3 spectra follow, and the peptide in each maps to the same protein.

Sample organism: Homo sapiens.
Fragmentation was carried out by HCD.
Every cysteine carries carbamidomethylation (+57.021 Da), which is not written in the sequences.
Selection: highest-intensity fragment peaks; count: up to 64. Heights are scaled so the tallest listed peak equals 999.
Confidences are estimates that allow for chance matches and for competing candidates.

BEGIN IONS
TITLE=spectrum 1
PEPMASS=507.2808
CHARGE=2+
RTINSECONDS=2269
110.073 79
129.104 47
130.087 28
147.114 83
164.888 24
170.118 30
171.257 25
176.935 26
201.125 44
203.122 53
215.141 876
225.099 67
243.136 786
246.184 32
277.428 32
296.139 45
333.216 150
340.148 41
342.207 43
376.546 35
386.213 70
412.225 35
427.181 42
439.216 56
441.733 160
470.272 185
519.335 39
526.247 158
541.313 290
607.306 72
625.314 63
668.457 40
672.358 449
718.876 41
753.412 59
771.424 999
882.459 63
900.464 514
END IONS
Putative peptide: IEVMAHSVK - 99%
Identified fragments: immonium H = 110.073, y1-H2O = 129.104, y1-NH3 = 130.087, y1 = 147.114, a2 = 215.141, internal-HS = 225.099, b2 = 243.136, y2 = 246.184, internal-AHS = 296.139, y3 = 333.216, internal-MAH = 340.148, b3 = 342.207, y7^2+ = 386.213, internal-MAHS = 427.181, internal-VMAH = 439.216, y8-H2O^2+ = 441.733, y4 = 470.272, y5 = 541.313, y6 = 672.358, y7-H2O = 753.412, y7 = 771.424, y8-H2O = 882.459, y8 = 900.464

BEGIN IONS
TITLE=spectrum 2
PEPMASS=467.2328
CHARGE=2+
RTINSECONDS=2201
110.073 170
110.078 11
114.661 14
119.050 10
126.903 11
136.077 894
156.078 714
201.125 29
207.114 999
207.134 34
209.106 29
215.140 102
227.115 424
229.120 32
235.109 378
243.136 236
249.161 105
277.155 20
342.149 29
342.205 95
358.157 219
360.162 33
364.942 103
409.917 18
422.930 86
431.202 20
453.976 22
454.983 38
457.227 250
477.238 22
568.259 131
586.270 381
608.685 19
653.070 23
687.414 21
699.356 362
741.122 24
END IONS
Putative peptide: AYIEVMAH - 99%
Identified fragments: immonium H = 110.073, immonium Y = 136.077, y1 = 156.078, internal-EV-CO = 201.125, a2 = 207.114, y2-H2O = 209.106, internal-IE-CO = 215.140, y2 = 227.115, internal-EV = 229.120, b2 = 235.109, internal-IE = 243.136, internal-YI-CO = 249.161, internal-YI = 277.155, internal-EVM-H2O = 342.149, internal-IEV = 342.205, y3 = 358.157, internal-EVM = 360.162, internal-EVMA = 431.202, y4 = 457.227, b4 = 477.238, y5-H2O = 568.259, y5 = 586.270, y6 = 699.356

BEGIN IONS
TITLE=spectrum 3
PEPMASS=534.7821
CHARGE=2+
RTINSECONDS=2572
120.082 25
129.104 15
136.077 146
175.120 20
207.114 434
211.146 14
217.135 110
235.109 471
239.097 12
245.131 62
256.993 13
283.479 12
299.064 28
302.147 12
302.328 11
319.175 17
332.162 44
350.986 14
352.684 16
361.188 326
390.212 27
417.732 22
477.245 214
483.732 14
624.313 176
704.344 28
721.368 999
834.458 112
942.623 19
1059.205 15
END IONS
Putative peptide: AYLPFSAGSR - 99%
Identified fragments: immonium F = 120.082, immonium Y = 136.077, y1 = 175.120, a2 = 207.114, internal-LP = 211.146, internal-PF-CO = 217.135, b2 = 235.109, internal-PF = 245.131, y3-NH3 = 302.147, y3 = 319.175, internal-PFS = 332.162, y7^2+ = 361.188, y4 = 390.212, y8^2+ = 417.732, y5 = 477.245, y6 = 624.313, y7-NH3 = 704.344, y7 = 721.368, y8 = 834.458

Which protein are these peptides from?
Cytochrome P450 4X1 (CYP4X1, Q8N118).

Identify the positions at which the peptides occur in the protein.
AYIEVMAH (151-158), IEVMAHSVK (153-161), AYLPFSAGSR (443-452).

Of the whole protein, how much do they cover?
They cover 21 of 509 residues (4%).